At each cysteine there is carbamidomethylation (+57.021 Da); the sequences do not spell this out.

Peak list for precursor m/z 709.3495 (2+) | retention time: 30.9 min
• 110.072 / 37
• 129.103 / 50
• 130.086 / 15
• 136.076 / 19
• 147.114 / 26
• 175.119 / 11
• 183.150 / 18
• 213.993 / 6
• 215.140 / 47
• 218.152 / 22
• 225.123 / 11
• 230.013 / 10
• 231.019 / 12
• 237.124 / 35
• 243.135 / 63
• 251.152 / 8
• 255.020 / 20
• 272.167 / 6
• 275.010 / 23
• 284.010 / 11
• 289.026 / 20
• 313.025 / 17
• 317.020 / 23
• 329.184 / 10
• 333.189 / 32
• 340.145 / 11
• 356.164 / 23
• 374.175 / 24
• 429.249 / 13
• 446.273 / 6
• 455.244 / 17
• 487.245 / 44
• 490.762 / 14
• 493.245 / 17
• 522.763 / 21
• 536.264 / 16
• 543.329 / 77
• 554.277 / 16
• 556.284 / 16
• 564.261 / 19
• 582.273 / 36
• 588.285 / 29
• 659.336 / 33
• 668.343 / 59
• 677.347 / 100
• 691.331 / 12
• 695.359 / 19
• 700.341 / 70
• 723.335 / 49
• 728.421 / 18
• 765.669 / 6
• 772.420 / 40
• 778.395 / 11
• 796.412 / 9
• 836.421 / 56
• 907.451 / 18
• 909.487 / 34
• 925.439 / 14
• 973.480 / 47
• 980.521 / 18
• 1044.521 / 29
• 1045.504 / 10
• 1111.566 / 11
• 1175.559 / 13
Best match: ELMAHLTEM(ox)QAK (99%)
Elemental formula: C59H100N16O20S2
Calculated monoisotopic mass: 1416.6741 Da
Error: +7.3 ppm
Share of listed intensity explained: 70%
Cleavages seen: 9 of 11
Protein: Leupaxin (LPXN, O60711)
Annotated peaks:
| m/z | ion |
|---|---|
| 110.07 | imm. H |
| 129.10 | y(1)-H2O+ |
| 130.09 | y(1)-NH3+ |
| 147.11 | y(1)+ |
| 215.14 | a(2)+ |
| 218.15 | y(2)+ |
| 225.12 | b(2)-H2O+ |
| 243.14 | b(2)+ |
| 251.15 | int. HL |
| 329.18 | y(3)-NH3+ |
| 340.15 | int. MAH |
| 356.16 | b(3)-H2O+ |
| 374.18 | b(3)+ |
| 429.25 | y(4)-CH4SO+ |
| 455.24 | y(8)-CH4SO++ |
| 487.25 | y(8)++ |
| 490.76 | y(9)-CH4SO++ |
| 493.25 | y(4)+ |
| 522.76 | y(9)++ |
| 554.28 | a(5)+ |
| 556.28 | y(10)-CH4SO++ |
| 564.26 | b(5)-H2O+ |
| 582.27 | b(5)+ |
| 588.29 | y(10)++ |
| 659.34 | y(6)-CH4SO+ |
| 677.35 | b(6)-H2O+ |
| 695.36 | b(6)+ |
| 700.34 | p-H2O++ |
| 723.34 | y(6)+ |
| 772.42 | y(7)-CH4SO+ |
| 778.40 | b(7)-H2O+ |
| 796.41 | b(7)+ |
| 836.42 | y(7)+ |
| 909.49 | y(8)-CH4SO+ |
| 925.44 | b(8)+ |
| 973.48 | y(8)+ |
| 980.52 | y(9)-CH4SO+ |
| 1044.52 | y(9)+ |
| 1111.57 | y(10)-CH4SO+ |
| 1175.56 | y(10)+ |

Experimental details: Species: Homo sapiens. The technique used to fragment the peptides was HCD.